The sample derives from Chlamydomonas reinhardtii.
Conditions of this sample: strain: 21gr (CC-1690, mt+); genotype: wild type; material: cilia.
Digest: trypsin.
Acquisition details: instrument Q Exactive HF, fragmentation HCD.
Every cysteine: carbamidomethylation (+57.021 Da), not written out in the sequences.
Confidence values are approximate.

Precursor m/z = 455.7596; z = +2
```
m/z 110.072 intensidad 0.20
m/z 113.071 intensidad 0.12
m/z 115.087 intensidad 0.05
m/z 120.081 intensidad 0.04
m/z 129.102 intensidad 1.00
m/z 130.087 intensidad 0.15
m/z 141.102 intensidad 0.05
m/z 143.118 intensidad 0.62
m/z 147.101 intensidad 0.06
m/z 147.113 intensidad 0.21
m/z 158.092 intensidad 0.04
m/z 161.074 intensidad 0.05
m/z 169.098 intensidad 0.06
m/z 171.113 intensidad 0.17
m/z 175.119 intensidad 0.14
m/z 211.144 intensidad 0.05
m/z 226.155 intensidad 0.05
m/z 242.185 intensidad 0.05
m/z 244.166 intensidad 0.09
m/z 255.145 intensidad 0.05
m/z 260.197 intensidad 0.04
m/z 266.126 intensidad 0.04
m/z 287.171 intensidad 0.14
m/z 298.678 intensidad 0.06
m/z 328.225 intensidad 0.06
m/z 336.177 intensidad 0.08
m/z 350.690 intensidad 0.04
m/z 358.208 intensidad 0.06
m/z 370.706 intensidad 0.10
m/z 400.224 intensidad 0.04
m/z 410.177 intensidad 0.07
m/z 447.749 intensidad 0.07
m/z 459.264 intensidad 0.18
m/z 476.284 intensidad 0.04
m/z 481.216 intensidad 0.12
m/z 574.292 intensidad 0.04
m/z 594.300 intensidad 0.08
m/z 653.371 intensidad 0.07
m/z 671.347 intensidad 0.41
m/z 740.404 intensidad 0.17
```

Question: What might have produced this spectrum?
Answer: GLSGHQALK
Reliability: 99%
Also possible: nothing close

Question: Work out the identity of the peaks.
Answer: imm H 110.072; y1-H2O+ 129.102; y1-NH3+ 130.087; a2+ 143.118; y1+ 147.113; b2+ 171.113; y2-H2O+ 242.185; y2+ 260.197; y5++ 298.678; y7++ 370.706; internal SGHQ 410.177; y6+ 653.371; y7+ 740.404

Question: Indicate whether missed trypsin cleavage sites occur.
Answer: No, none.

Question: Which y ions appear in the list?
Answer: y1, y2, y5, y6 and y7.

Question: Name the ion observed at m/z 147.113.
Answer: You are looking at y1+ at m/z 147.113, which corresponds to the last residue (K), charge 1+.

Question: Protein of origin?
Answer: Uncharacterized protein (CHLRE_06g291850v5, A0A2K3DQB9), residues 543 to 551.